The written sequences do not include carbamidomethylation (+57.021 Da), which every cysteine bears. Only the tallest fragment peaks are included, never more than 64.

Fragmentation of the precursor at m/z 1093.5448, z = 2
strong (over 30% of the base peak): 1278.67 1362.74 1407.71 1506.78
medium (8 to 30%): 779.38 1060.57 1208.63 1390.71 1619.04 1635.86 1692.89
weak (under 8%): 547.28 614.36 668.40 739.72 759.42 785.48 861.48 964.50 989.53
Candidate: MESFGKVEAFAETLVSGLDR, 90%
Elemental formula: C96H152N24O32S
Theoretical neutral mass: 2185.0725 Da
Precursor mass error: +1.2 ppm
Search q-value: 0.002
Taxon: Arabidopsis thaliana
Assignments: 547.28 y5, 989.53 y9, 1060.57 y10, 1278.67 y12, 1407.71 y13, 1506.78 y14, 779.38 b7

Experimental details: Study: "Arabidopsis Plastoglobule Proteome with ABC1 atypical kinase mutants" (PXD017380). Sample origin: Arabidopsis thaliana. Experimental condition: strain: Col-0; time: 2.5 weeks growth; medium: soil, 16 hour photoperiod. Protease used: trypsin. Which instrument? Q Exactive.